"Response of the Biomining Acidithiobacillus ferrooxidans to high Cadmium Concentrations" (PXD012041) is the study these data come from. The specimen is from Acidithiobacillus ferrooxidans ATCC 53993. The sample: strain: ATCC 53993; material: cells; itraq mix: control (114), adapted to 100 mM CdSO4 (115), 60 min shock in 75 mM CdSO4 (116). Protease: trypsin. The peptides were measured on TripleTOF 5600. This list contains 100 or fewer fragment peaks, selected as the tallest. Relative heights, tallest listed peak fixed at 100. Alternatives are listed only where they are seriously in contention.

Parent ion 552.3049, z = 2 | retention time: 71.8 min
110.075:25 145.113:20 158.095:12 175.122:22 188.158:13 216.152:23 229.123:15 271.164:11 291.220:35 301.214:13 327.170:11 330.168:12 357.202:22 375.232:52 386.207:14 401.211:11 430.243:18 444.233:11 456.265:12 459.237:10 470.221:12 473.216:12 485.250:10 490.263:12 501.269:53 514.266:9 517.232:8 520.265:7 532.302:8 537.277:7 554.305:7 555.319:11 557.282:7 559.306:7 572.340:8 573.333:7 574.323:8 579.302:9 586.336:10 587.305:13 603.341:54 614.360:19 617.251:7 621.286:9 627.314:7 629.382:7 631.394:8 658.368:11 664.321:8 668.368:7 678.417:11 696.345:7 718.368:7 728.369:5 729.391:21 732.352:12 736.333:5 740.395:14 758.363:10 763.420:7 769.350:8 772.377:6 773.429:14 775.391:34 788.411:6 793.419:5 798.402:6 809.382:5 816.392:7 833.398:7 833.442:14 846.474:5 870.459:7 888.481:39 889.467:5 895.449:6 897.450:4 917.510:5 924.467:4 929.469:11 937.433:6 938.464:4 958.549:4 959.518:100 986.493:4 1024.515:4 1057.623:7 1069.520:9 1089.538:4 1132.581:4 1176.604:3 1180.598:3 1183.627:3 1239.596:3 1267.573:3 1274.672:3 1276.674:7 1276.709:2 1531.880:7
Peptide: [iTRAQ4plex]-ALGDIDSLR - 99%
Formula: C44[13C]3H82N13[15N]O16 | Monoisotopic mass: 1102.6104 Da | Mass error: -13.7 ppm | Bonds covered: 7 of 8 | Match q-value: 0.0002 | Observed mass: 1102.595 Da | Stretches of unproven order: S7-L8
Peak assignments:
158.10 y1-NH3
175.12 y1
375.23 y3
490.26 y4
603.34 y5
614.36 b5
718.37 y6
729.39 b6
758.36 y7-NH3
775.39 y7
798.40 b7-H2O
870.46 y8-H2O
888.48 y8